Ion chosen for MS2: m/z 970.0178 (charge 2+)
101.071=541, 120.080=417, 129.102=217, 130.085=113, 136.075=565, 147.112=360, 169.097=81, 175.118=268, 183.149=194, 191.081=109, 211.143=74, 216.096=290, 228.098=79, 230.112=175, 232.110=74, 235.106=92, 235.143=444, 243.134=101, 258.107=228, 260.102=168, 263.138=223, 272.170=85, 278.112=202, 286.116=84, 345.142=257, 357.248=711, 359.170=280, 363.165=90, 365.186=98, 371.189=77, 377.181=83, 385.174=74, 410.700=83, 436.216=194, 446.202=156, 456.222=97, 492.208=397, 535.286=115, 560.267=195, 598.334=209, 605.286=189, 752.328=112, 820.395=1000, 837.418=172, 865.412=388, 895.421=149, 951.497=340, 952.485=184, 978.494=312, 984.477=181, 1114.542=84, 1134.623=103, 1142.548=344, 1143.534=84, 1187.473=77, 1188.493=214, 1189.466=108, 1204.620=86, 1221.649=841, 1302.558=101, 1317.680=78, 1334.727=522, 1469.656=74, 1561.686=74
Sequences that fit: {"FSQELLSNGELNHLPLK": 0.99}
Modifications: none | Error: -0.0 ppm | Explained intensity: 34% | Bonds covered: 8 of 16 | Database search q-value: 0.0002 | Observed mass: 1938.021 Da | Stretches of unproven order: F1-S2, N8-L14, P15-L16
Marked peaks:
| m/z | ion |
|---|---|
| 101.071 | immonium Q |
| 120.080 | immonium F |
| 129.102 | y1-H2O |
| 130.085 | y1-NH3 |
| 147.112 | y1 |
| 235.106 | b2 |
| 357.248 | y3 |
| 363.165 | b3 |
| 371.189 | QEL internal |
| 492.208 | b4 |
| 605.286 | b5 |
| 1134.623 | y10 |
| 1204.620 | y11-NH3 |
| 1221.649 | y11 |
| 1334.727 | y12 |

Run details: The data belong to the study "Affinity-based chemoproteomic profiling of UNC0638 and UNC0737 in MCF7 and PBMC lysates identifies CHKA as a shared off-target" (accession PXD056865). The sample was prepared from Homo sapiens. Affinity-based chemoproteomics was used to find protein targets of the G9a/GLP inhibitor UNC0638 and its inactive control UNC0737. A biotinylated UNC0638 analogue on streptavidin beads enriched binders from MCF7 or PBMC lysates pre-incubated with DMSO, UNC0638 or UNC0737 as competitors. Experimental condition: strain: peripheral blood mononuclear cells; material: whole cell lysate; extract: affinity pull-down on immobilised UNC0965 (biotinylated UNC0638). The digestion used trypsin. Instrument | Q Exactive. Peaks come from MaxQuant's processed lists, in which most multiply charged fragments are given as 1+.